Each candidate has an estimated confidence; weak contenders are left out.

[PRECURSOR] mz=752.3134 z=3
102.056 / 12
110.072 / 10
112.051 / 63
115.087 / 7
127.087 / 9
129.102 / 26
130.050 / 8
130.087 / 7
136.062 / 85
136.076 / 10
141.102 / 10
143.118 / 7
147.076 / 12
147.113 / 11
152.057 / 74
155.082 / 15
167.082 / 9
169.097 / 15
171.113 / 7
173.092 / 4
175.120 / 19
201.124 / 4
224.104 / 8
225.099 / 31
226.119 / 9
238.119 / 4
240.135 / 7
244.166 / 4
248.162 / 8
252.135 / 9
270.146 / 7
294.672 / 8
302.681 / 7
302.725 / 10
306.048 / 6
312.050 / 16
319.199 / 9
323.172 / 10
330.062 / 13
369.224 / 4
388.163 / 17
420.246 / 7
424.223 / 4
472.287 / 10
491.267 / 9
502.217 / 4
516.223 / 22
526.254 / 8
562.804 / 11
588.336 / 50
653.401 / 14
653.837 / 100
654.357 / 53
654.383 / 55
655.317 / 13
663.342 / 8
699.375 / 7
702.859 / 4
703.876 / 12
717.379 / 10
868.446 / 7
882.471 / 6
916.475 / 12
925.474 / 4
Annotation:
102.056,Imm-E
110.072,Imm-H
129.102,y1-H2O+
130.087,y1-NH3+
136.076,Imm-Y
147.113,y1+
201.124,y2-NH3+
225.099,b2+
294.672,y6++
319.199,y3+
388.163,b3+
420.246,y4+
516.223,b4+
588.336,y6+
699.375,y7-H2O+
717.379,y7+
Leading candidate: SHYQPS(ph)DGEGDGDLEPATTAK
Probability correct: 90%
Mods: phosphorylation on S6
Molecular formula: C90H136N25O41P
Precursor error: +5.3 ppm
Matched intensity: 23%
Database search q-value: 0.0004
Source protein: RGS domain-containing protein (NCU09415, Q7S0T2)
Neutral mass: 2253.918 Da
Order not shown by the fragments: S1-H2, P5-L14, P16-A17, T19-A20

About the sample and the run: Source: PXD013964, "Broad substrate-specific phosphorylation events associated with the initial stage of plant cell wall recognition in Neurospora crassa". The sample derives from Neurospora crassa. Experimental condition: strain: FGSC 2489; genotype: wild type; medium: Vogel's salts, pre-grown on 2% sucrose; treatment: glucomannodextrins; dose: 2 mM; time: 2 minute; extract: IMAC phosphopeptide enrichment. Proteolysis: trypsin. Instrument used: Q Exactive.